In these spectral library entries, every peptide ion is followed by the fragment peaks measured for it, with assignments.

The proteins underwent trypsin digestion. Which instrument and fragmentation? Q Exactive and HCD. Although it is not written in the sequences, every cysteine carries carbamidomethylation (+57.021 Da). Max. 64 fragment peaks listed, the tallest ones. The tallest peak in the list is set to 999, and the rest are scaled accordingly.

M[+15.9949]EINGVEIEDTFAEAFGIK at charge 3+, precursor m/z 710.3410
<pre>
147.113 [308] = y1
171.113 [180] = int(GI)
175.119 [204]
185.165 [96]
191.118 [117] = int(FA-CO)
197.128 [263]
199.071 [120] = int(DT-H2O)
199.180 [89]
201.087 [175] = int(AE)
201.123 [129] = int(VE-CO)
213.087 [109] = b2-CH4SO
213.159 [87]
215.139 [417] = int(EI-CO)
217.082 [136] = int(DT)
219.113 [128] = int(FA)
221.128 [165]
225.123 [136] = int(EI-H2O)
227.066 [176] = int(ED-H2O)
228.134 [107] = int(IN)
229.118 [124] = int(VE)
233.165 [88]
243.134 [329] = int(EI)
245.076 [142] = int(ED)
249.090 [121] = a2
259.074 [120] = b2-H2O
260.197 [105] = y2
271.140 [106] = int(NGV)
272.124 [151] = int(AEA)
272.171 [516]
276.134 [97] = int(AFG)
277.085 [398] = b2
310.103 [102]
317.218 [384] = y3
326.171 [100] = b3-CH4SO
328.113 [168]
331.131 [107]
348.155 [114] = int(FAE)
358.161 [116] = int(IED)
390.169 [477] = b3
391.197 [82]
400.183 [124] = int(NGVE)
464.287 [384] = y4
476.214 [92] = a4
504.211 [97] = b4
535.324 [425] = y5
547.218 [95]
561.234 [297] = b5
632.305 [104] = a6
660.302 [333] = b6
664.366 [416] = y6
676.261 [82]
725.344 [112] = b7-CH4SO
735.402 [999] = y7
771.334 [82] = b7-H2O
772.319 [194] = b7-NH3
789.344 [609] = b7
882.471 [524] = y8
902.423 [144] = b8
983.517 [240] = y9
1080.536 [96] = y10-H2O
1098.547 [373] = y10
1209.573 [103] = y11-H2O
1227.594 [224] = y11
1228.582 [136]
</pre>
Match confidence: almost certain, 99%

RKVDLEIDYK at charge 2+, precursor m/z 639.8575
<pre>
91.926 [44]
101.108 [50] = imm(K)
102.055 [59] = imm(E)
107.723 [20]
107.727 [42]
110.072 [78]
112.087 [47] = imm(R-NH3)
115.087 [86]
120.081 [343]
129.102 [732] = y1-H2O
130.086 [389] = y1-NH3
131.082 [57]
136.076 [477] = imm(Y)
143.082 [129]
143.118 [48]
147.113 [695] = y1
157.108 [62]
159.076 [73]
169.097 [60]
169.134 [35]
171.149 [57]
175.119 [135]
205.097 [33]
214.119 [97]
215.139 [55] = int(LE-CO)
243.134 [65] = int(LE)
251.103 [47]
262.119 [34]
292.165 [103] = y2-H2O
293.150 [42] = y2-NH3
306.160 [34]
310.176 [999] = y2
371.216 [56] = b6++
413.761 [44]
425.202 [152] = y3
443.219 [26]
482.273 [31] = b4-NH3
485.272 [210] = b8++
499.299 [266] = b4
507.251 [38]
514.255 [38]
538.286 [62] = y4
607.786 [33]
612.381 [64] = b5
630.851 [68] = precursor-H2O++
631.349 [99] = precursor-NH3++
631.842 [41]
634.297 [50]
713.433 [50] = a6
729.347 [36]
741.425 [319] = b6
749.322 [52]
780.415 [51] = y6
826.516 [74] = a7
854.510 [100] = b7
856.451 [47]
897.555 [32]
915.411 [35]
952.515 [92] = b8-NH3
969.536 [960] = b8
972.435 [61]
973.432 [73]
1104.604 [46] = a9
1132.604 [121] = b9
</pre>
Match confidence: almost certain, 99%

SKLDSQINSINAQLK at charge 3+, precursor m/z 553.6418
<pre>
129.066 [96]
129.102 [947] = y1-H2O
130.086 [209] = y1-NH3
136.076 [130]
143.118 [86]
147.113 [389] = y1
173.129 [185] = int(SI-CO)
185.165 [105]
186.087 [91] = int(NA)
197.128 [163]
200.103 [107] = int(AQ)
201.123 [113] = int(SI)
202.082 [110] = int(NS)
213.160 [69]
215.139 [137]
216.098 [123] = int(SQ)
216.134 [283] = b2
228.134 [119] = int(IN)
229.118 [101] = int(LD)
242.150 [179]
260.197 [433] = y2
270.145 [77]
274.187 [73]
297.155 [81] = int(INS-H2O)
311.208 [107] = b3-H2O
314.146 [303] = int(NAQ)
315.166 [179] = int(INS)
325.187 [70]
329.219 [101] = b3
331.125 [69] = int(DSQ)
370.245 [96] = y3-H2O
371.228 [120] = y3-NH3
388.255 [125] = y3
400.729 [88]
416.286 [142]
426.198 [80]
427.230 [113] = int(INAQ)
432.728 [242]
444.209 [128] = int(LDSQ)
444.245 [245] = b4
459.293 [292] = y4
503.759 [92]
508.776 [111]
544.295 [113]
545.333 [111]
548.304 [206]
556.308 [147] = y5-NH3
573.336 [999] = y5
616.367 [393]
624.299 [128]
641.326 [120] = b6-H2O
642.310 [168] = b6-NH3
659.336 [527] = b6
686.419 [281] = y6
699.404 [171]
763.401 [355]
772.419 [171] = b7
773.453 [430] = y7
800.453 [231]
845.460 [70]
864.449 [372]
869.489 [79] = y8-H2O
870.469 [178] = y8-NH3
887.494 [480] = y8
</pre>
Match confidence: almost certain, 99%